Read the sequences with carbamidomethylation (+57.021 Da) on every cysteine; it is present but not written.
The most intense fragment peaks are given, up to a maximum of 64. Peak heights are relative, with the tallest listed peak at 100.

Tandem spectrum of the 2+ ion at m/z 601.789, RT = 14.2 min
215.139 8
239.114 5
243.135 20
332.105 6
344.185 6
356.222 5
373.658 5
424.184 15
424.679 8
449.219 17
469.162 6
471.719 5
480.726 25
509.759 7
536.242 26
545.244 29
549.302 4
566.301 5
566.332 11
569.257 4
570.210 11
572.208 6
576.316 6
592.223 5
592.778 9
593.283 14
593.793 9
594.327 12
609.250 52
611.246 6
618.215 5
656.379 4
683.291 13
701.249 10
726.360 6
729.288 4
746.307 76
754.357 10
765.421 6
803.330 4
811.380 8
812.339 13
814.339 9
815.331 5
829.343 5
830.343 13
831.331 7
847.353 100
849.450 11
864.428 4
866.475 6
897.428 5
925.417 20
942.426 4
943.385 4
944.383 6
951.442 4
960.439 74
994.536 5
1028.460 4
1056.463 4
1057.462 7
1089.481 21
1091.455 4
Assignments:
m/z 215.139: a2
m/z 239.114: internal TH
m/z 243.135: b2
m/z 332.105: internal CGN
m/z 344.185: internal EIT
m/z 356.222: b3
m/z 373.658: y6²⁺
m/z 424.184: y7²⁺
m/z 449.219: y4
m/z 469.162: internal HCGN
m/z 471.719: y8-H2O²⁺
m/z 480.726: y8²⁺
m/z 536.242: y9-H2O²⁺
m/z 545.244: y9²⁺
m/z 566.332: a5
m/z 576.316: b5-H2O
m/z 592.223: y5-NH3
m/z 592.778: p-H2O²⁺
m/z 593.283: p-NH3²⁺
m/z 594.327: b5
m/z 609.250: y5
m/z 726.360: a6
m/z 729.288: y6-NH3
m/z 746.307: y6
m/z 754.357: b6
m/z 811.380: b7
m/z 829.343: y7-H2O
m/z 830.343: y7-NH3
m/z 847.353: y7
m/z 897.428: a8
m/z 925.417: b8
m/z 942.426: y8-H2O
m/z 960.439: y8
m/z 1056.463: b9
m/z 1089.481: y9
Likeliest peptide: IEITHCGNMK
Conf.: confident
Modifications: only the fixed ones
Monoisotopic mass: 1201.5584 Da
Observed mass: 1201.563 Da
Order taken from the database: none

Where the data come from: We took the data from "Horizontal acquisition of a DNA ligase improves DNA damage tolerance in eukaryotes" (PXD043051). The sample analysed here came from Adineta vaga. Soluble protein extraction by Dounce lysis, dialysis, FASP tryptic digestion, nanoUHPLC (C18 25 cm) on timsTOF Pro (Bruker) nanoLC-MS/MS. The sample: material: whole animal soluble protein extract. Protease used: trypsin. Which instrument? timsTOF Pro.